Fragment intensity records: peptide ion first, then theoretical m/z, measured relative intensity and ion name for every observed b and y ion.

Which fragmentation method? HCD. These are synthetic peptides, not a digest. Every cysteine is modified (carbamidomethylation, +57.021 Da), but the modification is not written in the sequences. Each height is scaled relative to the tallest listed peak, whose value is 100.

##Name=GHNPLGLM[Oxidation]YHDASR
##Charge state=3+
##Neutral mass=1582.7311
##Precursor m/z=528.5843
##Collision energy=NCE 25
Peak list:
1. 175.119;2 y1
2. 195.088;55 b2
3. 293.141;3 y5^2
4. 309.131;28 b3
5. 333.188;4 y3
6. 374.672;1 y6^2
7. 418.708;1 b8^2
8. 448.190;2 y7^2
9. 448.215;5 y4
10. 519.267;2 b5
11. 533.243;12 y9^2
12. 568.769;2 b10^2
13. 576.289;1 b6
14. 585.274;7 y5
15. 589.785;6 y10^2
16. 638.311;100 y11^2
17. 689.373;2 b7
18. 695.333;54 y12^2
19. 748.337;7 y6
20. 836.408;2 b8
21. 895.373;3 y7
22. 999.472;1 b9
23. 1008.457;1 y8
24. 1065.478;8 y9
25. 1178.562;1 y10

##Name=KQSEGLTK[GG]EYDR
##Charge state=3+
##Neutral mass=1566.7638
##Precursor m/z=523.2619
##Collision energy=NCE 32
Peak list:
1. 175.119;23 y1
2. 257.161;4 b2
3. 290.146;11 y2
4. 344.193;5 b3
5. 372.698;3 b7^2
6. 412.698;14 y5^2
7. 453.209;49 y3
8. 463.222;25 y6^2
9. 473.235;6 b4
10. 493.767;3 b8^2
11. 519.764;4 y7^2
12. 530.257;17 b5
13. 548.275;2 y8^2
14. 582.252;100 y4
15. 643.341;30 b6
16. 656.312;3 y10^2
17. 744.389;15 b7
18. 824.390;37 y5
19. 925.437;22 y6
20. 1038.521;2 y7
21. 1095.543;3 y8

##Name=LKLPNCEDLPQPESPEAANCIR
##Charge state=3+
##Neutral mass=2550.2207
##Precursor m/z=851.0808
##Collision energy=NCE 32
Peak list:
1. 175.119;11 y1
2. 242.186;12 b2
3. 288.203;3 y2
4. 355.270;8 b3
5. 448.234;5 y3
6. 465.727;26 y8^2
7. 485.737;2 b8^2
8. 509.243;11 y9^2
9. 562.277;12 y4
10. 590.805;2 b10^2
11. 622.290;27 y11^2
12. 633.314;23 y5
13. 654.834;3 b11^2
14. 704.351;39 y6
15. 734.846;3 y13^2
16. 791.388;2 y14^2
17. 833.393;22 y7
18. 855.439;6 b7
19. 913.423;5 y16^2
20. 930.446;100 y8
21. 970.466;24 b8
22. 1017.478;61 y9
23. 1083.550;41 b9
24. 1146.521;16 y10
25. 1243.574;87 y11
26. 1308.662;24 b11
27. 1371.632;3 y12
28. 1468.685;5 y13

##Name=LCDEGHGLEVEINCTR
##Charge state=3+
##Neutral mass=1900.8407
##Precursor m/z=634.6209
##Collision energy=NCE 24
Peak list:
1. 175.119;5 y1
2. 274.122;24 b2
3. 275.624;3 y4^2
4. 276.167;3 y2
5. 332.166;8 y5^2
6. 385.150;7 b7^2
7. 436.197;8 y3
8. 441.692;9 b8^2
9. 446.221;7 y7^2
10. 506.214;30 b9^2
11. 550.240;46 y4
12. 555.748;17 b10^2
13. 620.269;41 b11^2
14. 663.324;40 y5
15. 664.325;8 y11^2
16. 676.811;6 b12^2
17. 692.836;6 y12^2
18. 712.272;3 b6
19. 733.833;2 b13^2
20. 757.357;10 y13^2
21. 792.367;43 y6
22. 814.870;100 y14^2
23. 864.372;2 b15^2
24. 882.377;5 b8
25. 891.435;13 y7
26. 894.886;60 y15^2
27. 1011.420;18 b9
28. 1020.478;9 y8
29. 1110.488;9 b10
30. 1190.583;5 y10
31. 1239.531;12 b11

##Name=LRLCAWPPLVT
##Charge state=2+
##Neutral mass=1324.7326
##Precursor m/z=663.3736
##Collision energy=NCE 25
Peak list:
1. 120.066;4 y1
2. 219.134;17 y2
3. 270.192;1 b2
4. 400.715;7 b6^2
5. 429.271;4 y4
6. 449.242;37 b7^2
7. 497.768;27 b8^2
8. 526.324;61 y5
9. 554.310;48 b9^2
10. 603.844;33 b10^2
11. 614.344;4 b5
12. 712.403;2 y6
13. 800.424;100 b6
14. 897.476;5 b7
15. 1107.613;59 b9
16. 1206.682;4 b10

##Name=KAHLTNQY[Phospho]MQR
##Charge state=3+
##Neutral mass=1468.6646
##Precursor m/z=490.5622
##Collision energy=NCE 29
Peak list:
1. 175.119;48 y1
2. 200.139;6 b2
3. 303.178;37 y2
4. 333.190;22 b6^2
5. 337.198;21 b3
6. 397.219;26 b7^2
7. 403.157;11 y5^2
8. 434.218;80 y3
9. 450.282;11 b4
10. 518.734;10 b8^2
11. 665.373;20 b6
12. 677.248;100 y4
13. 793.432;7 b7
14. 805.306;22 y5
15. 919.349;21 y6

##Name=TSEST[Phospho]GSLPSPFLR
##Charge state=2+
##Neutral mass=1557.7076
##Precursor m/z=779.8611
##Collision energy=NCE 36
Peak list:
1. 175.119;15 y1
2. 189.087;11 b2
3. 318.130;3 b3
4. 532.324;12 y4
5. 619.356;5 y5
6. 716.409;100 y6
7. 829.493;24 y7
8. 916.525;12 y8
9. 973.547;18 y9

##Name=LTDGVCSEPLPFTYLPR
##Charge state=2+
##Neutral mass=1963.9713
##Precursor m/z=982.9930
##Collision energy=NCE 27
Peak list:
1. 175.119;2 y1
2. 215.139;4 b2
3. 272.172;27 y2
4. 330.166;3 b3
5. 385.256;13 y3
6. 387.187;10 b4
7. 486.256;17 b5
8. 548.319;7 y4
9. 646.286;7 b6
10. 649.367;9 y5
11. 733.319;3 b7
12. 740.369;2 y12^2
13. 796.435;2 y6
14. 862.361;13 b8
15. 893.488;52 y7
16. 959.414;2 b9
17. 1006.572;3 y8
18. 1072.498;7 b10
19. 1103.625;100 y9
20. 1232.667;14 y10
21. 1319.699;23 y11
22. 1479.730;35 y12
23. 1578.798;1 y13
24. 1635.820;2 y14
25. 1750.847;1 y15

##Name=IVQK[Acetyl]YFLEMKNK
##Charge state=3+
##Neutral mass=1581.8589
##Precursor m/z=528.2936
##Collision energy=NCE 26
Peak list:
1. 147.113;2 y1
2. 213.160;19 b2
3. 260.649;2 y4^2
4. 261.156;6 y2
5. 325.171;1 y5^2
6. 341.218;2 b3
7. 381.713;3 y6^2
8. 389.251;3 y3
9. 455.247;3 y7^2
10. 511.324;3 b4
11. 520.291;7 y4
12. 536.778;8 y8^2
13. 621.831;28 y9^2
14. 649.334;13 y5
15. 674.387;5 b5
16. 685.860;100 y10^2
17. 735.395;65 y11^2
18. 762.418;10 y6
19. 821.456;5 b6
20. 909.486;7 y7
21. 934.540;1 b7
22. 1072.550;10 y8
23. 1242.655;4 y9

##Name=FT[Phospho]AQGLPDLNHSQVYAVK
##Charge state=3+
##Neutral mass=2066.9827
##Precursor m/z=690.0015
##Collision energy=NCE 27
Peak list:
1. 147.113;11 y1
2. 246.181;6 y2
3. 317.218;3 y3
4. 329.090;8 b2
5. 400.127;2 b3
6. 466.253;7 y8^2
7. 480.282;5 y4
8. 523.275;3 y9^2
9. 528.185;2 b4
10. 579.350;2 y5
11. 579.817;11 y10^2
12. 637.330;2 y11^2
13. 685.857;100 y12^2
14. 707.409;3 y6
15. 742.399;14 y13^2
16. 770.910;72 y14^2
17. 794.441;8 y7
18. 834.939;24 y15^2
19. 870.457;30 y16^2
20. 931.500;6 y8
21. 960.964;2 y17^2
22. 1045.542;6 y9
23. 1158.627;3 y10
24. 1273.654;2 y11
25. 1370.706;15 y12

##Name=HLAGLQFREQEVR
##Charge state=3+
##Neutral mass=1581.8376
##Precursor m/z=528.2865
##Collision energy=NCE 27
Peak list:
1. 175.119;4 y1
2. 251.150;36 b2
3. 274.187;19 y2
4. 322.187;2 b3
5. 531.289;1 y4
6. 631.336;11 y10^2
7. 655.336;16 b11^2
8. 666.855;100 y11^2
9. 704.870;2 b12^2
10. 723.397;41 y12^2